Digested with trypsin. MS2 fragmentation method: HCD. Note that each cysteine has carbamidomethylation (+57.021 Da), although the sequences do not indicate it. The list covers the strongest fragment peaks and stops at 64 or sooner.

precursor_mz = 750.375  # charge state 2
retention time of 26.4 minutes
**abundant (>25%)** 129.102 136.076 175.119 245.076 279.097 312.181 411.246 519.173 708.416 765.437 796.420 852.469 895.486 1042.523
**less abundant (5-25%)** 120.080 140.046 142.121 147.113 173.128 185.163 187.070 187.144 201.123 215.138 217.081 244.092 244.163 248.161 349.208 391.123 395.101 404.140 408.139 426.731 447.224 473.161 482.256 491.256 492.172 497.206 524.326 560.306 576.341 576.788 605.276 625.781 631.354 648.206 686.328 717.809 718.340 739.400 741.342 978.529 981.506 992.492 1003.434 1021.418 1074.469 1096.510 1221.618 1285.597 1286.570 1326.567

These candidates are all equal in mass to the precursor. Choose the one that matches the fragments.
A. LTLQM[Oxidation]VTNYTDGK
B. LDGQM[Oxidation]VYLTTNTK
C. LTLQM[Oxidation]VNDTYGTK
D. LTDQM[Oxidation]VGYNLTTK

(D)
For the b and y ions, the match counts are 3 for A, 2 for B, 4 for C and 10 for D.

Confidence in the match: very strong
Fragment assignments: 147.113 y1, 248.161 y2, 349.208 y3, 576.341 y5, 739.400 y6, 796.420 y7, 895.486 y8, 1042.523 y9, 1285.597 y11, 215.138 b2, 129.102 y1-H2O, 978.529 y9-CH4SO, 576.788 y10-H2O++, 1221.618 y11-CH4SO, 1021.418 b9-NH3, 187.144 a2, 492.172 int. TDQM[Oxidation], 136.076 imm. Y